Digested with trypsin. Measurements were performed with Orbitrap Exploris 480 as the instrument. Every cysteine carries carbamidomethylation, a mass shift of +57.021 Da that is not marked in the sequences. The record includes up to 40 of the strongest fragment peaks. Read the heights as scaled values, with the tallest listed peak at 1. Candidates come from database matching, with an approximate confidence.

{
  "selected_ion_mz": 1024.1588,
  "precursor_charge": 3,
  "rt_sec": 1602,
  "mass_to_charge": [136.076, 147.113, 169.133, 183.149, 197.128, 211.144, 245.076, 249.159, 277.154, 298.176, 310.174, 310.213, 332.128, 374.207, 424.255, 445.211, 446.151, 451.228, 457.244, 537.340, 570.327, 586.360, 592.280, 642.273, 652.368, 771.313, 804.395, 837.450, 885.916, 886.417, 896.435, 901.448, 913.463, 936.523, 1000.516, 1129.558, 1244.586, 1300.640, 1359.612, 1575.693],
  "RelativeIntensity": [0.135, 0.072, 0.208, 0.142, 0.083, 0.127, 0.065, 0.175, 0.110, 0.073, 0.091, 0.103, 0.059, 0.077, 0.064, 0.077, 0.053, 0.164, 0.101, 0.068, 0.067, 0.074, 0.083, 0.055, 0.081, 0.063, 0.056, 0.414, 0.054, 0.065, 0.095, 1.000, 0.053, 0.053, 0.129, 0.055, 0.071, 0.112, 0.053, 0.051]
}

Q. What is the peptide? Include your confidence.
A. LYPIVNLDEDQPVTNDDEVPSM[Oxidation]LFYK
P(correct): 99%
Not ruled out: nothing close

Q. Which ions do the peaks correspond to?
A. y7 = 901.448, y7-CH4SO = 837.450, internal PV-CO = 169.133, a2 = 249.159, y7²⁺ = 451.228, internal PI-CO = 183.149, imm(Y) = 136.076, y8 = 1000.516, internal PI = 211.144, b11 = 1300.640, b2 = 277.154, internal PIV = 310.213, y3 = 457.244, y2 = 310.174, internal PSM[Oxidation]LF = 592.280, internal PV = 197.128, internal PIVNLD = 652.368, internal PSM[Oxidation]L = 445.211, b3 = 374.207, b5 = 586.360, internal PVT = 298.176, y1 = 147.113, y10 = 1244.586, internal PIVNL = 537.340, y4 = 570.327, internal DE = 245.076, y15²⁺ M+1 = 886.417, internal PIVN = 424.255, internal PSM[Oxidation] = 332.128, y6 = 804.395, internal PVTNDD = 642.273, y9 = 1129.558, y15²⁺ = 885.916, y11 = 1359.612, internal TNDD = 446.151, y8-CH4SO = 936.523

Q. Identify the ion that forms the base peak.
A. The ion y7 accounts for m/z 901.448: the last 7 residues (PSMLFYK), charge 1+.